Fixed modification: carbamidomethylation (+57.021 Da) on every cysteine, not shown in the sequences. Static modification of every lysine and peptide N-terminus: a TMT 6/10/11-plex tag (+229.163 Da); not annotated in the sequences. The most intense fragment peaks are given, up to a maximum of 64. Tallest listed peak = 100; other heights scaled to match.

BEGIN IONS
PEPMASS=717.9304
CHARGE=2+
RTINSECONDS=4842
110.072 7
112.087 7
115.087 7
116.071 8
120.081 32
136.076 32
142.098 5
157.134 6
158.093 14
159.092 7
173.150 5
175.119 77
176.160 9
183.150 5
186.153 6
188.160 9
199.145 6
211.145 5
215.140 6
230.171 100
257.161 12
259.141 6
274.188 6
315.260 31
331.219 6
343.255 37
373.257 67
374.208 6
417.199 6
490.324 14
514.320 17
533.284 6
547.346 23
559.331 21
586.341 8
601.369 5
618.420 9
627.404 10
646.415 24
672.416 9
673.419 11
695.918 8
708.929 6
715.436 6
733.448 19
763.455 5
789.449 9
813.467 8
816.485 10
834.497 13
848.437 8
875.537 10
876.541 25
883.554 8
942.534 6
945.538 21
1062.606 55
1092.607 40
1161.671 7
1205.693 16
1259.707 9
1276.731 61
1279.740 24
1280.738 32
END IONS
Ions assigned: [(175.119, "y1 +R"), (274.188, "y2 +V"), (373.257, "y3 +V"), (601.369, "y5 +LD"), (789.449, "y7 +ST"), (945.538, "y9 +GV"), (1092.607, "y10 +F"), (343.255, "b1 +L"), (490.324, "b2 +F"), (547.346, "b3 +G"), (646.415, "b4 +V"), (733.448, "b5 +S"), (834.497, "b6 +T"), (1062.606, "b8 +LD"), (1161.671, "b9 +V"), (158.093, "y1-NH3"), (257.161, "y2-NH3"), (715.436, "b5-H2O"), (816.485, "b6-H2O"), (315.260, "a1"), (618.420, "a4"), (708.929, "precursor-H2O^2"), (199.145, "int. VV"), (215.140, "int. TL"), (417.199, "int. STLD"), (112.087, "immonium R-NH3"), (120.081, "immonium F"), (230.171, "cleaved tag")]
Assignment: LFGVSTLDVVR - 0.99
PTMs: only the fixed ones; Elemental formula: C63[13C]4H112N15[15N]O18; Monoisotopic mass: 1433.8445 Da; Explained intensity: 61%; Backbone bonds with an ion: 9 of 10; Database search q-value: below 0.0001; Protein match: Malate dehydrogenase, mitochondrial (Mdh2, Q9VEB1); Position in protein: 166-176; Precursor neutral mass: 1433.846 Da; Residues whose order the peaks leave open: L7-D8

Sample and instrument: The analysed material came from Drosophila melanogaster. Sample details: extract: iPOND streptavidin pull-down of EdU-labelled nascent chromatin; multiplexed conditions: EdU pulse and thymidine chase replicates. Proteins were cut into peptides with trypsin. MS2 fragmentation method: HCD.